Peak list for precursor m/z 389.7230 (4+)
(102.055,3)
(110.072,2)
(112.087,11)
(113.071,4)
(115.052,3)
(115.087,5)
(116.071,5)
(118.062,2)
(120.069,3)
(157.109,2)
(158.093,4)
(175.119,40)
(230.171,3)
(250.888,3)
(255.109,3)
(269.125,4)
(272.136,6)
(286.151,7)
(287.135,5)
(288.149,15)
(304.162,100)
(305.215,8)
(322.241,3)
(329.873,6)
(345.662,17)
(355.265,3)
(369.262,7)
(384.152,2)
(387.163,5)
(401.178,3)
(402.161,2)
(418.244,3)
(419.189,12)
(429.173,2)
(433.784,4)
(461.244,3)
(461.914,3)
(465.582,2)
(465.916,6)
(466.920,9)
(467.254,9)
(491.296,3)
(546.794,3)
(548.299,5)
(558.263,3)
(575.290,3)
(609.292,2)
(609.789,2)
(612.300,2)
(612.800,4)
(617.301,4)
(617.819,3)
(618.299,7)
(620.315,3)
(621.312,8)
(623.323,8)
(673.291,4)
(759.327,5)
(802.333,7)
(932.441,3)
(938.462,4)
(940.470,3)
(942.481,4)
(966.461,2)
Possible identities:
1. [TMTpro]-K[TMTpro]EDRDER: 0.99
Elemental formula: C52[13C]14H112N16[15N]4O22 | Calculated mass: 1554.8611 Da | Backbone bonds with an ion: 6 of 6 | Protein match: Cell division cycle and apoptosis regulator protein 1 (CCAR1, Q8IX12) | Taxon: Homo sapiens | Stretches of unproven order: none
Fragment annotation:
| m/z | ion |
|---|---|
| 175.12 | y1 |
| 304.16 | y2 |
| 419.19 | y3 |
| 575.29 | y4 |
| 288.15 | y4²⁺ |
| 345.66 | y5²⁺ |
| 369.26 | b1²⁺ |
| 433.78 | b2²⁺ |
| 491.30 | b3²⁺ |
| 418.24 | b5³⁺ |
| 157.11 | y1-H2O |
| 158.09 | y1-NH3 |
| 286.15 | y2-H2O |
| 287.14 | y2-NH3 |
| 401.18 | y3-H2O |
| 402.16 | y3-NH3 |
| 558.26 | y4-NH3 |
| 673.29 | y5-NH3 |
| 802.33 | y6-NH3 |
| 272.14 | internal DR |
| 387.16 | internal DRD |
| 102.06 | imm(E) |
| 112.09 | imm(R-NH3) |
| 305.22 | whole tag |

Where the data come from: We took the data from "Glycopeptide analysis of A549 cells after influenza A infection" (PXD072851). Experimental condition: organism: Homo sapiens; influenza A virus; strain: A549; material: cells; fraction: F14. Digestion protease: trypsin. The data were collected using HCD fragmentation.